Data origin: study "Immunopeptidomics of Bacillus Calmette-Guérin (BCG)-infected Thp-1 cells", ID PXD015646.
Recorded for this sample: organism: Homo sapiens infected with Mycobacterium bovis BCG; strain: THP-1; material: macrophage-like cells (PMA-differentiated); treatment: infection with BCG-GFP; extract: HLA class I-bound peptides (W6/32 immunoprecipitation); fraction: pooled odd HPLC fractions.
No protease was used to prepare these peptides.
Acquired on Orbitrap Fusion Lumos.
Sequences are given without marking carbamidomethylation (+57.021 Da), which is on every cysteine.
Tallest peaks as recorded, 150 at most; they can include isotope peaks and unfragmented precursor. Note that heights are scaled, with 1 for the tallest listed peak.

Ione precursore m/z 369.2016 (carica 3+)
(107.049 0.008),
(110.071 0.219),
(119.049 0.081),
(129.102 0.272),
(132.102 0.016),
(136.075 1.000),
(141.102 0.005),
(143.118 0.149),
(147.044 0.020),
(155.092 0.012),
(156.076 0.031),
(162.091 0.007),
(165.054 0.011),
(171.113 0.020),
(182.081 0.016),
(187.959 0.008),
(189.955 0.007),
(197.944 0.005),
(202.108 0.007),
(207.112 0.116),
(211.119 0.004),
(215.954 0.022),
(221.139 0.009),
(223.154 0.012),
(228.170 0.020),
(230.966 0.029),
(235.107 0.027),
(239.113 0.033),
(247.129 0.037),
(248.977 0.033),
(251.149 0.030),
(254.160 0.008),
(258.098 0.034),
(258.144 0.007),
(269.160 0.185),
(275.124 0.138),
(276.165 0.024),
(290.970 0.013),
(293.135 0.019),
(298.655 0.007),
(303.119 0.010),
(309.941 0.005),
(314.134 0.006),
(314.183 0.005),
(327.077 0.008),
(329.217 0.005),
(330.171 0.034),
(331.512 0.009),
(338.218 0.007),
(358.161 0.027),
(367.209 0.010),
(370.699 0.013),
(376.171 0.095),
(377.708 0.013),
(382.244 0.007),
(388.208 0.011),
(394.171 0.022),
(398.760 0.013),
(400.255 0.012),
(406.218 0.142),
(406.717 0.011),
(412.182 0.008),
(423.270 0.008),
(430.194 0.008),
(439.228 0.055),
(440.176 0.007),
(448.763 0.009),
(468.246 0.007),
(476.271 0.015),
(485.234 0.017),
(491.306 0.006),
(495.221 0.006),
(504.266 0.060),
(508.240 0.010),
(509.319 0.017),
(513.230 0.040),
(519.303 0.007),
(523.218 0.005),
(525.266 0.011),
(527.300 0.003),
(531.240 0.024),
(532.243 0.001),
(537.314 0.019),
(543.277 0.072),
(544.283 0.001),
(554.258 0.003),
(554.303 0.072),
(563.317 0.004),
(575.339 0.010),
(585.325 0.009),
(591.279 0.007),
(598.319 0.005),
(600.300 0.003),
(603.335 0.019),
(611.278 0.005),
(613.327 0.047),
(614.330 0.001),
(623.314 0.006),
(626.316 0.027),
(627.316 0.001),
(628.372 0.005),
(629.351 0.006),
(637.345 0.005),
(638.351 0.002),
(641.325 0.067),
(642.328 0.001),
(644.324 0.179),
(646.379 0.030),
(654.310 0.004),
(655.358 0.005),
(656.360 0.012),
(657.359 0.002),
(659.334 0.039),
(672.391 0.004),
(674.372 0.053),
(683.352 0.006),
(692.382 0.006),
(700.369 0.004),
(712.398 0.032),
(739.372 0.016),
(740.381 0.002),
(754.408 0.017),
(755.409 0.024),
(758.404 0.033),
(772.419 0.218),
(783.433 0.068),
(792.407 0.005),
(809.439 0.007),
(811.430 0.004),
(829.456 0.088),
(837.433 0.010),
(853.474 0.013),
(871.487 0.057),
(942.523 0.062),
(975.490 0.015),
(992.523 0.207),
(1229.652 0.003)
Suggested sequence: YAVKTHHHL 0.99
Chemical formula: C51H76N16O12
Monoisotopic mass: 1104.5829 Da
Precursor mass error: +0.1 ppm
Bond coverage: 8 of 8
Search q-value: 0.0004
Protein: Extracellular matrix protein 1 (ECM1, Q16610)
Residues: 374-382
Order not fixed by the main ion series: none
Interpreted peaks: {"110.071": "H immonium", "132.102": "y1", "136.075": "Y immonium", "143.118": "internal AV-CO", "171.113": "internal AV", "207.112": "a2", "211.119": "internal TH-CO", "228.170": "internal VK", "235.107": "b2", "239.113": "internal TH", "247.129": "internal HH-CO", "251.149": "y2-H2O", "258.144": "y6^3", "269.160": "y2", "275.124": "internal HH", "329.217": "internal VKT", "358.161": "internal THH-H2O", "367.209": "internal KTH", "376.171": "internal THH", "377.708": "y6-H2O^2", "388.208": "y3-H2O", "400.255": "internal AVKT", "406.218": "y3", "412.182": "internal HHH", "504.266": "internal KTHH", "513.230": "internal THHH", "525.266": "y4-H2O", "543.277": "y4", "544.283": "y4 13C", "563.317": "b5", "626.316": "y5-H2O", "627.316": "y5-H2O 13C", "644.324": "y5", "683.352": "b6-NH3", "700.369": "b6", "754.408": "y6-H2O", "772.419": "y6", "809.439": "a7", "837.433": "b7", "853.474": "y7-H2O", "871.487": "y7", "942.523": "y8"}